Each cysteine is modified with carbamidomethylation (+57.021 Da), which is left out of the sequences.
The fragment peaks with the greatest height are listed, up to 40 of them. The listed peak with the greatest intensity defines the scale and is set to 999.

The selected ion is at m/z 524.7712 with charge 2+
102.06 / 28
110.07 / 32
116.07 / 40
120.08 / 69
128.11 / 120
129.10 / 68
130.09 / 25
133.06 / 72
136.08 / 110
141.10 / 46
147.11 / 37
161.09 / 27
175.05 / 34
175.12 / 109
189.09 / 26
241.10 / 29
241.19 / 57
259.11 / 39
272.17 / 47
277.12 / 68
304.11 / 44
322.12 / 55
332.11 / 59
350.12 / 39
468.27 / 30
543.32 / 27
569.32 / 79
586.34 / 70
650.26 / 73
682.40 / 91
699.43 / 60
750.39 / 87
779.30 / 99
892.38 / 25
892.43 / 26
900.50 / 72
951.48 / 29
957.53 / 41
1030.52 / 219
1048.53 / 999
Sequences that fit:
#1 (+42.01)-CFLTGRPR | fairly high, 85%
#2 other | very low, 15%
Modifications: acetylation on the N-terminus; Molecular formula: C45H73N15O12S; Precursor error: -0.5 ppm; Explained intensity: 53%; Backbone bonds with an ion: 4 of 7; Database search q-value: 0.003; Order not fixed by the main ion series: C1-F2, T4-R6
What each peak is:
  175.12 y1
  272.17 y2
  586.34 y5
  699.43 y6
  350.12 b2
  468.27 y4-NH3
  569.32 y5-NH3
  682.40 y6-NH3
  332.11 b2-H2O
  175.05 a1
  322.12 a2
  1048.53 precursor
  120.08 immonium F

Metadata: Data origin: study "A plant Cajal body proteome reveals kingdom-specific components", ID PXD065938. The biological material was derived from Nicotiana benthamiana. Conditions of this sample: material: leaf; extract: streptavidin-enriched biotinylated proteins; treatment: biotin labelling; method: Q Exactive HF, top7; pooled peak list. The sample was digested using trypsin. The software merged each recognised isotope cluster into one peak at charge 1.